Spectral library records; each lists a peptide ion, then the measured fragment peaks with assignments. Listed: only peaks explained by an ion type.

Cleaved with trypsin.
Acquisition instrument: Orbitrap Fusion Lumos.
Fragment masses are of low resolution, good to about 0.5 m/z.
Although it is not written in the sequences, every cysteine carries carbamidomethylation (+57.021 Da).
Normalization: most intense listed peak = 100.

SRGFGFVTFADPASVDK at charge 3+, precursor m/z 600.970
120.10 ... 95 imm F | 147.10 ... 8 y1 | 262.15 ... 11 y2 | 308.60 ... 11 y6²⁺ | 361.18 ... 13 y3 | 448.18 ... 17 y4 or b4 | 505.31 ... 15 b5 | 616.30 ... 100 y6 |
617.42 ... 6 y6 13C | 652.31 ... 80 b6 | 653.26 ... 6 b6 13C | 731.29 ... 34 y7 | 751.37 ... 33 b7 | 802.34 ... 45 y8 | 852.32 ... 32 b8 | 853.24 ... 5 b8 13C |
949.45 ... 5 y9
Assignment confidence: 99%

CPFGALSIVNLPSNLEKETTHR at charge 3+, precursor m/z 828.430
109.96 ... 56 imm H | 120.17 ... 77 imm F | 133.04 ... 38 a1 | 157.03 ... 34 y1-H2O | 175.24 ... 71 y1 | 258.02 ... 62 b2 | 405.12 ... 100 b3 | 462.07 ... 43 b4 |
514.24 ... 60 y4 | 643.28 ... 84 y5 | 647.59 ... 29 y11-H2O²⁺ | 656.30 ... 77 y11²⁺ | 715.26 ... 80 b7-H2O | 716.34 ... 38 b7-H2O 13C | 771.37 ... 55 y6 | 819.80 ... 62 y14²⁺ |
900.48 ... 58 y7 | 901.33 ... 27 y7 13C
Assignment confidence: 99%

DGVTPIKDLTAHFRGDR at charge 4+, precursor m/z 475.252
110.08 ... 4 imm H | 119.95 ... 5 imm F | 145.04 ... 10 a2 | 155.03 ... 4 b2-H2O | 157.09 ... 12 y1-H2O | 173.15 ... 11 b2 | 175.13 ... 20 y1 | 272.09 ... 9 b3 |
373.28 ... 5 b4 | 394.17 ... 8 y6²⁺ | 429.80 ... 20 y7²⁺ | 439.37 ... 13 y11³⁺ | 480.48 ... 35 y8²⁺ | 509.28 ... 61 y13³⁺ | 528.27 ... 20 y9-NH3²⁺ or y9-H2O²⁺ | 536.97 ... 68 y9²⁺ |
543.23 ... 25 y14³⁺ | 594.39 ... 57 y10²⁺ | 649.57 ... 26 y11-H2O²⁺ | 658.50 ... 100 y11²⁺ | 705.82 ... 9 y12-H2O²⁺ | 714.97 ... 50 y12²⁺ | 754.49 ... 14 y13-H2O²⁺ | 763.59 ... 37 y13²⁺ |
814.13 ... 4 y14²⁺
Assignment confidence: 99%